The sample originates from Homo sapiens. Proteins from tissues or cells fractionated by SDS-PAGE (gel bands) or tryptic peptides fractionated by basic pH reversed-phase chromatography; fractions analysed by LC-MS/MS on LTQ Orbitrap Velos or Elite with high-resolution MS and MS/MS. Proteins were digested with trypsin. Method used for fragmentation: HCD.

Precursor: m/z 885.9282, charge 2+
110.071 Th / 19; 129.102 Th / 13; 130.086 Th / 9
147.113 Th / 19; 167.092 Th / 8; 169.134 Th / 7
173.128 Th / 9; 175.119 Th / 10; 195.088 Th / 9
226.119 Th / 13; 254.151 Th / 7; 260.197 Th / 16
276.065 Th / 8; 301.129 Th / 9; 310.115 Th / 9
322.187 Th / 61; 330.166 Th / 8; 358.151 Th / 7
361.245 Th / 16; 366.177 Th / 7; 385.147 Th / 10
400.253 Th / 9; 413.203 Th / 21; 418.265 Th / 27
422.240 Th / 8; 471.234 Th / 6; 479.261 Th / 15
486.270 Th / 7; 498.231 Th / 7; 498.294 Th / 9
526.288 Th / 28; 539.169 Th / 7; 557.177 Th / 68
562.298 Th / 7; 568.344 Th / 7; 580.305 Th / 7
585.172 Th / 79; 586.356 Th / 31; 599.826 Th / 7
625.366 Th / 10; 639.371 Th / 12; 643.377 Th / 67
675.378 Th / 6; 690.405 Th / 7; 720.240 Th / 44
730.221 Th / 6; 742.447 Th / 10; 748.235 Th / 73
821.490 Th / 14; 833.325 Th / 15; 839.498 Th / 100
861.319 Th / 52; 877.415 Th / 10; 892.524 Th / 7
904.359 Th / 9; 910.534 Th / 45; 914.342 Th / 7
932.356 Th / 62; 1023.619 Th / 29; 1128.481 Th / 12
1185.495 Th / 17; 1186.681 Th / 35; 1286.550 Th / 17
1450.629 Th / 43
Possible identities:
- DC[Carbamidomethyl]DGHYLAPVGPAGTLK (very high)
Modified residues: carbamidomethylation on C2
Formula: C77H119N21O25S
Calculated mass: 1769.8407 Da
Explained intensity: 78%
Bonds covered: 12 of 16
From protein: Fascin-2 (FSCN2, O14926)
Residues the ladder does not order: D1-C2, D3-H5, P12-A13
Matched peaks:
imm. H 110.071
y1-H2O 129.102
y1-NH3 130.086
y1 147.113
internal GH-CO 167.092
internal GH 195.088
internal GPA 226.119
internal PVG 254.151
y2 260.197
b2 276.065
internal HY 301.129
internal DGH 310.115
internal GHY 358.151
y3 361.245
y4-H2O 400.253
y4 418.265
internal PVGPA 422.240
internal GHYL 471.234
internal PVGPAG 479.261
a5 557.177
y6-H2O 568.344
b5 585.172
y6 586.356
y7-H2O 625.366
y7 643.377
a6 720.240
b6-H2O 730.221
y8 742.447
b6 748.235
y9-H2O 821.490
a7 833.325
y9 839.498
b7 861.319
precursor-NH3²⁺ 877.415
y10-H2O 892.524
a8 904.359
y10 910.534
b8-H2O 914.342
b8 932.356
y11 1023.619
b10 1128.481
b11 1185.495
y12 1186.681